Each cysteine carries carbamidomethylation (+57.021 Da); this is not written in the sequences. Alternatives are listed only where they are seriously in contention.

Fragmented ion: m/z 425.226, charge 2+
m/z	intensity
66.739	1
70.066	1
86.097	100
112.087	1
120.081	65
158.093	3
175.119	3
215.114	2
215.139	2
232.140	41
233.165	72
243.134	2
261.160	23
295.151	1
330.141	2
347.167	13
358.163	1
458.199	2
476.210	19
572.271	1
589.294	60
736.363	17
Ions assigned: [(175.119, "y1 +R"), (232.140, "y2 +G"), (347.167, "y3 +D"), (476.210, "y4 +E"), (589.294, "y5 +L"), (295.151, "y5²⁺"), (736.363, "y6 +F"), (261.160, "b2 +LF"), (158.093, "y1-NH3"), (215.114, "y2-NH3"), (330.141, "y3-NH3"), (458.199, "y4-H2O"), (572.271, "y5-NH3"), (233.165, "a2"), (215.139, "internal-LE-CO"), (243.134, "internal-LE"), (358.163, "internal-LED"), (86.097, "imm L/I"), (112.087, "imm R-NH3"), (120.081, "imm F")]
Ranked matches:
1. LFLEDGR	99%
Formula: C38H60N10O12 | Monoisotopic mass: 848.4392 Da | Intensity explained: 99% | Bond coverage: 6 of 6 | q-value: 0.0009 | Order taken from the database: none

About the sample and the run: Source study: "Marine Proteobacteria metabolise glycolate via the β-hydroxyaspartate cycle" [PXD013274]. Taxonomy: Paracoccus denitrificans PD1222. The study asks how marine Proteobacteria assimilate glyoxylate derived from glycolate, and proposes the β-hydroxyaspartate cycle. The proteome of Paracoccus denitrificans grown on glycolate was compared with growth on succinate, with four replicate cultures per carbon source. Conditions of this sample: strain: PD1222; material: cells; time: mid-exponential phase; extract: SDS lysate, tryptic peptides (SP3). The digesting enzyme was trypsin. Instrument used: Q Exactive.